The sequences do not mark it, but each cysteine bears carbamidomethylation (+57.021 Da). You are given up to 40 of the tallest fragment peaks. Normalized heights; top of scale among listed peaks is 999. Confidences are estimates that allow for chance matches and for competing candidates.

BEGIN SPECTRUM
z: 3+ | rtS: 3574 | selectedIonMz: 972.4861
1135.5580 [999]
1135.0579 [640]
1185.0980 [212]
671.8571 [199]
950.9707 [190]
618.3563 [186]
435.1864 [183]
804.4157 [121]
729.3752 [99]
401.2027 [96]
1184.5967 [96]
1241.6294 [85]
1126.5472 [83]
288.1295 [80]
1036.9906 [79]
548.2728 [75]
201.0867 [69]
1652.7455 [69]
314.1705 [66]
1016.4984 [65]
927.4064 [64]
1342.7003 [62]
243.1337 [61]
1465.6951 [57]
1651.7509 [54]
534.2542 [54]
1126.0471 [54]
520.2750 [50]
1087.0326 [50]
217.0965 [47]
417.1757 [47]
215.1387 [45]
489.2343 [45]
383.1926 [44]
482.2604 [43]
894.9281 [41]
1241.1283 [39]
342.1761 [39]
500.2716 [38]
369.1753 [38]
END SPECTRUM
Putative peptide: FSAEIVPVGDISQDDGIRPDADSATLAR 0.90
PTMs: none; Theoretical neutral mass: 2914.4308 Da; Error: +1.9 ppm; Intensity explained: 88%; Bond coverage: 10 of 27; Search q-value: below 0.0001; Organism: Phaeodactylum tricornutum; Order taken from the database: F1-E4, P7-V8, G9-D10, I11-D14, G16-R18, P19-D20, A21-D22, S23-R28
Marked peaks:
AE internal 201.0867
TL internal 215.1387
b2-H2O 217.0965
EI internal 243.1337
b3-H2O 288.1295
AEI internal 314.1705
PVGD internal 369.1753
SAEI internal 401.2027
b4-H2O 417.1757
b4 435.1864
PVGDI internal 482.2604
a5 520.2750
b5 548.2728
y6 618.3563
y13^2+ 671.8571
y14^2+ 729.3752
y8 804.4157
y18^2+ 950.9707
y10 1016.4984
y20^2+ 1036.9906
y22-H2O^2+ 1126.0471
y22-NH3^2+ 1126.5472
y22^2+ 1135.0579
y22^2+ M+1 1135.5580
y23^2+ 1184.5967
y23^2+ M+1 1185.0980
y24^2+ 1241.1283
y24^2+ M+1 1241.6294
y13 1342.7003

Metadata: The sample was taken from Phaeodactylum tricornutum. Sample details: material: cells. The proteins had been digested by trypsin. The measurements were made on Q Exactive Plus.